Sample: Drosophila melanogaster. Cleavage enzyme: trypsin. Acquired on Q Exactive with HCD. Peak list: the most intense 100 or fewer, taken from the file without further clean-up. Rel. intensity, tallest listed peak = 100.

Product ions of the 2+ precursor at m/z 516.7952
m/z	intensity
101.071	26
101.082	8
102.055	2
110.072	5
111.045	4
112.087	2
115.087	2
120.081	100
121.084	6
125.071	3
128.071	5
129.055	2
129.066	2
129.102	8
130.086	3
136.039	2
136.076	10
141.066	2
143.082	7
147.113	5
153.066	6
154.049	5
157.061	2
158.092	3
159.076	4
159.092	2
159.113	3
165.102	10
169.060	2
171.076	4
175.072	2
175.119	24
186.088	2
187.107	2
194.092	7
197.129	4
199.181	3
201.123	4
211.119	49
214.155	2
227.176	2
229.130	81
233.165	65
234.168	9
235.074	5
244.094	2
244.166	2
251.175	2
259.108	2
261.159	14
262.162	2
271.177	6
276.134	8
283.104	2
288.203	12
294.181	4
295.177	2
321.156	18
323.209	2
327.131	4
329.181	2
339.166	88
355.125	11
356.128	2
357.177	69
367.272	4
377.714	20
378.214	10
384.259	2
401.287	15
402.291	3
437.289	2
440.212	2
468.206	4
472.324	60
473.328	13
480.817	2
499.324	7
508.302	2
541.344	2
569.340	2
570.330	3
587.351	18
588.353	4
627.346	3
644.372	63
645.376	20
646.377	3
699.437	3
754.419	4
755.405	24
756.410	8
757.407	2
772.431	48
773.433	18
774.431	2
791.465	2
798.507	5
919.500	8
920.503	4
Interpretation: LFQGN[Deamidated]ALLR
Estimated confidence: high, 99%
Protein match: Small ribosomal subunit protein uS4 (RpS9, P55935)
Protein's organism: Drosophila melanogaster
Measured neutral mass: 1031.576 Da
Fragment annotation: 101.071 immonium Q; 112.087 immonium R-NH3; 120.081 immonium F; 121.084 immonium F M+1; 158.092 y1-NH3; 175.119 y1; 186.088 internal QG; 199.181 internal LL-CO; 227.176 internal LL; 233.165 a2; 234.168 a2 M+1; 244.094 internal GN[Deamidated]A; 261.159 b2; 262.162 b2 M+1; 271.177 y2-NH3; 276.134 internal FQ; 288.203 y2; 294.181 y5++; 357.177 internal GN[Deamidated]AL; 384.259 y3-NH3; 401.287 y3; 402.291 y3 M+1; 472.324 y4; 473.328 y4 M+1; 570.330 y5-NH3; 587.351 y5; 588.353 y5 M+1; 627.346 y6-NH3; 644.372 y6; 645.376 y6 M+1; 646.377 y6 M+2; 755.405 y7-NH3; 756.410 y7-NH3 M+1; 757.407 y7-NH3 M+2; 772.431 y7; 773.433 y7 M+1; 774.431 y7 M+2; 919.500 y8; 920.503 y8 M+1